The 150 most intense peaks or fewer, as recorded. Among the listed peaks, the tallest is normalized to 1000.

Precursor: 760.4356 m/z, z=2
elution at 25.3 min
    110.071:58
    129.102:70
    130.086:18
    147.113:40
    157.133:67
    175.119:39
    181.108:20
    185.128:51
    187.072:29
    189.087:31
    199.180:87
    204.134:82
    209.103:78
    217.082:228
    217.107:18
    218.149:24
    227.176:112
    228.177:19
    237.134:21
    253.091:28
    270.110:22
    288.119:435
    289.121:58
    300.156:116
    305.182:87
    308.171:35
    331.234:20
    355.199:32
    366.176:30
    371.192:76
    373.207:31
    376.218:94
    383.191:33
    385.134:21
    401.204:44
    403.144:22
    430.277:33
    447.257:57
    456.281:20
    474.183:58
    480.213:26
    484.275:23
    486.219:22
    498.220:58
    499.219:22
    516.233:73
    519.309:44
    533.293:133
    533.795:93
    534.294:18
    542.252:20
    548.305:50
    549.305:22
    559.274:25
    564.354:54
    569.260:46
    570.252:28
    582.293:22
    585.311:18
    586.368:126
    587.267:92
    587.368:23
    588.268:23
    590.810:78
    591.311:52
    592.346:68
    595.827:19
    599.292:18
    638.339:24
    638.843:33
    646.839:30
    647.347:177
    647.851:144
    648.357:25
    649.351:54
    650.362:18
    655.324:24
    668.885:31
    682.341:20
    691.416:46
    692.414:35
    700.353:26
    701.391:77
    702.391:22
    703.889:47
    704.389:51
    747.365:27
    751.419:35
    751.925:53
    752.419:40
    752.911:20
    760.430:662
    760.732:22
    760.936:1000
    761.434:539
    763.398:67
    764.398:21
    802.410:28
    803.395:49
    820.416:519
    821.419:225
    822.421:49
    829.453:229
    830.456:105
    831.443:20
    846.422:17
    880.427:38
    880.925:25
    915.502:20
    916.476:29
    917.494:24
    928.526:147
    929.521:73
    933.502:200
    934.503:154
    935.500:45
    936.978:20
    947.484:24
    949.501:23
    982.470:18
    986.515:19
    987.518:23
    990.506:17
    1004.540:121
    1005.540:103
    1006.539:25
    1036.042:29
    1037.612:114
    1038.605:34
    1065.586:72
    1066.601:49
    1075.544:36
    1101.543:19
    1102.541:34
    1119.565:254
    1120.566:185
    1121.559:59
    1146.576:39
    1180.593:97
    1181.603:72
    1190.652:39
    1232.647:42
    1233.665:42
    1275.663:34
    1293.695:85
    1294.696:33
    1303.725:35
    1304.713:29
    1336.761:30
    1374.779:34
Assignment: IIIDHVQDGVALAR
Match confidence: secure
Modifications: none; Molecular formula: C67H114N20O20; Matched intensity: 45%; Observed mass: 1518.857 Da; Order taken from the database: G9-V10, A11-A13
Fragment matches: {"175.119": "y1", "430.277": "y4", "586.368": "y6", "701.391": "y7", "829.453": "y8", "928.526": "y9", "1065.586": "y10", "533.293": "y10++", "1180.593": "y11", "590.810": "y11++", "1293.695": "y12", "647.347": "y12++", "703.889": "y13++", "227.176": "b2", "592.346": "b5", "691.416": "b6", "582.293": "y11-NH3++", "1275.663": "y12-H2O", "638.339": "y12-H2O++", "638.843": "y12-NH3++", "916.476": "b8-H2O", "199.180": "a2", "564.354": "a5", "751.419": "prec-H2O++", "751.925": "prec-NH3++", "760.430": "prec++", "366.176": "internal IDH", "110.071": "Imm-H", "228.177": "b2 isotope", "533.795": "y10++ isotope", "534.294": "y10++ 2nd isotope", "587.368": "y6 isotope", "591.311": "y11++ isotope", "647.851": "y12++ isotope", "648.357": "y12++ 2nd isotope", "692.414": "b6 isotope", "702.391": "y7 isotope", "704.389": "y13++ isotope", "760.936": "prec++ isotope", "761.434": "prec++ 2nd isotope", "830.456": "y8 isotope", "1181.603": "y11 isotope", "1294.696": "y12 isotope"}
Probably mixed in: TDALDALGNTTAATGK, charge 2, m/z 760.39; its peaks: y1 147.113, y2 204.134, b2 217.082, b3 288.119, y3 305.182, y4 376.218, b4 401.204, y5 447.257, b5 516.233, y6 548.305, b6 587.267, y7 649.351, b7 700.353, y8 763.398, y9 820.416, y10 933.502, y11 1004.540, y12 1119.565, y13 1232.647

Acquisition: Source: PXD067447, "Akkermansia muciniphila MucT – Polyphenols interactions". In terms of species, the sample is from Akkermansia muciniphila ATCC BAA-835. Recorded for this sample: strain: MucT (ATCC BAA-835); material: cells; medium: basal medium; treatment: vehicle control; time: 12 h. The protein sample was treated with trypsin for digestion. Run on Orbitrap Exploris 480, fragmented with HCD.